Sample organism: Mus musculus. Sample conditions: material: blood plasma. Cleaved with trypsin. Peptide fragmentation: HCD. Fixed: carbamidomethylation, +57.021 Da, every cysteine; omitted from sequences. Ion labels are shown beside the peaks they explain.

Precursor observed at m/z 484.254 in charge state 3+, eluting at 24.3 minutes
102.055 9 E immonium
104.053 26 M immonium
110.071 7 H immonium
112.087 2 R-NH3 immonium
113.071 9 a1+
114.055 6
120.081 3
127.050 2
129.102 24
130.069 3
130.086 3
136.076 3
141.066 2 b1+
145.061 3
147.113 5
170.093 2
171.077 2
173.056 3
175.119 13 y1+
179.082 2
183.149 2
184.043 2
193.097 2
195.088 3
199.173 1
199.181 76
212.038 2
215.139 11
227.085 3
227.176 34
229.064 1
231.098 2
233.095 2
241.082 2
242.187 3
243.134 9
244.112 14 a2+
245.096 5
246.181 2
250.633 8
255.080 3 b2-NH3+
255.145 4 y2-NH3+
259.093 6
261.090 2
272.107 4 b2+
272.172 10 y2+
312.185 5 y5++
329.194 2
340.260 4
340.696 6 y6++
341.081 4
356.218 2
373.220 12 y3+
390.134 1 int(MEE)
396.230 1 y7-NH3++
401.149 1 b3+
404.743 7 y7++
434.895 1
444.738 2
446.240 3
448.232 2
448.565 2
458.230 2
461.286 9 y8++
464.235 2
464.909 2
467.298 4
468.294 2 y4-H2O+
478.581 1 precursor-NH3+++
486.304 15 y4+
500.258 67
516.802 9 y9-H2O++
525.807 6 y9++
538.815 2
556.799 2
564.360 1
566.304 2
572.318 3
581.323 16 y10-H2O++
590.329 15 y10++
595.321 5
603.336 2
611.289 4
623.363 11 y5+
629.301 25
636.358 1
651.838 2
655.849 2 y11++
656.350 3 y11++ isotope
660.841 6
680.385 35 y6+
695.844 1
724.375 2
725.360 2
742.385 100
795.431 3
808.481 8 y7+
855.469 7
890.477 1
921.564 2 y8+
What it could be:
1) (+26)-NMEELKGHLTPR - 0.85
2) other - 0.15
Modifications: an acetaldehyde adduct on the N-terminus
Calculated monoisotopic mass: 1449.7398 Da
Matched intensity: 35%
Backbone bonds with an ion: 11 of 11
Order taken from the database: none